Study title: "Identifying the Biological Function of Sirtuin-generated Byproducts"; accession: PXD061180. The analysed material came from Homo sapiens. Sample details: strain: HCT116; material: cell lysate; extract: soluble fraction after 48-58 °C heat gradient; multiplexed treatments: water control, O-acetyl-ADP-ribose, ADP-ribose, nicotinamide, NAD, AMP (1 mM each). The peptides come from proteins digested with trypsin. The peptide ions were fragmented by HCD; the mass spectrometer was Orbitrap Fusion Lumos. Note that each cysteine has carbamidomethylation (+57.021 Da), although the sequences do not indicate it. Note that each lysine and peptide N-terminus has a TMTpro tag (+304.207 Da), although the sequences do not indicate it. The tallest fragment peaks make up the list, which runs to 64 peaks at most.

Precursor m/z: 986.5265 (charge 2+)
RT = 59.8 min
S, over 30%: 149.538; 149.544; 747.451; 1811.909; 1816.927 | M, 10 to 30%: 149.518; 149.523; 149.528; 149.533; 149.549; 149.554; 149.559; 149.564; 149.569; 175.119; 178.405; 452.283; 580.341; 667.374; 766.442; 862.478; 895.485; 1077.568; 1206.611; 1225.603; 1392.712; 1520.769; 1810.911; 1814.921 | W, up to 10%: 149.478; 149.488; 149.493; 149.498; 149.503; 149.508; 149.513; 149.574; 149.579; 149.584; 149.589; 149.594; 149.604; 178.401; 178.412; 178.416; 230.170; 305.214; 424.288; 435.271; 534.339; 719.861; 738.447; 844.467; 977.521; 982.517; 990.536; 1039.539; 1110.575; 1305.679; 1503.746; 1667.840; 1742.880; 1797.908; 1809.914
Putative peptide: FQSVESGAN[+0.9840]NVVFIR, probability 0.99
Modifications: deamidation on N9 | Theoretical neutral mass: 1971.0386 Da | Intensity explained: 41% | Bond coverage: 12 of 14 | Protein's organism: Homo sapiens | Order not fixed by the main ion series: N10-V11, F13-I14
Fragment matches:
175.119	y1
435.271	y3
534.339	y4
747.451	y6
862.478	y7
990.536	y9
1077.568	y10
1206.611	y11
1305.679	y12
1392.712	y13
1520.769	y14
452.283	b1
580.341	b2
667.374	b3
766.442	b4
895.485	b5
982.517	b6
1039.539	b7
1110.575	b8
1225.603	b9
1503.746	y14-NH3
424.288	a1
738.447	a4
977.521	p-H2O²⁺
305.214	intact tag